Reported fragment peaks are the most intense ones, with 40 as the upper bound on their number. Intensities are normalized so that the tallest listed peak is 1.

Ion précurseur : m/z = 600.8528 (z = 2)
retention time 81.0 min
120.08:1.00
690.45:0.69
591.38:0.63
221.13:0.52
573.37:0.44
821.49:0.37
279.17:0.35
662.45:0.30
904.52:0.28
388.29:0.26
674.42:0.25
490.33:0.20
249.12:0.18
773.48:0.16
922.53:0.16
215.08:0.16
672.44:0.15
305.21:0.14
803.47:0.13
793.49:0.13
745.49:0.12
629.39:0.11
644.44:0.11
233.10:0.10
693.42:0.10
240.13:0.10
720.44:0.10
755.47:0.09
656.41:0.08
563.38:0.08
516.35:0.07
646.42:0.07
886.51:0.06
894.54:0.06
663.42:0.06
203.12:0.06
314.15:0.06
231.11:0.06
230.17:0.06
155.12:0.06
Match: K[TMTpro]GTVMTFL (70%)
Precursor neutral mass: 1199.691 Da
Marked peaks: imm F = 120.08, internal MT-H2O = 215.08, internal TF-CO = 221.13, internal TF-H2O = 231.11, internal MT = 233.10, internal TF = 249.12, y2+ = 279.17, whole tag = 305.21, b2+ = 490.33, a3+ = 563.38, b3-H2O+ = 573.37, b3+ = 591.38, a4+ = 662.45, b4-H2O+ = 672.44, b4+ = 690.45, a5+ = 793.49, b5-H2O+ = 803.47, b5+ = 821.49, a6+ = 894.54, b6-H2O+ = 904.52, b6+ = 922.53

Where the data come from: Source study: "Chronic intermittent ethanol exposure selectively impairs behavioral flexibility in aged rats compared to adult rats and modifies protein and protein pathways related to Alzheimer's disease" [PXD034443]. The origin of the sample is Rattus norvegicus. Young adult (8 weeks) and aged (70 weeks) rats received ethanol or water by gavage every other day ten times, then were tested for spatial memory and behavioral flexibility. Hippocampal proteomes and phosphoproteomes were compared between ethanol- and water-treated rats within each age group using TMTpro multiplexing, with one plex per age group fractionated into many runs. Experimental condition: material: hippocampus; time: young adult (8 weeks old at start); tmt mix: ethanol gavage and water gavage rats; fraction: 8. Proteins were cut into peptides with trypsin. The instrument used was Q Exactive HF.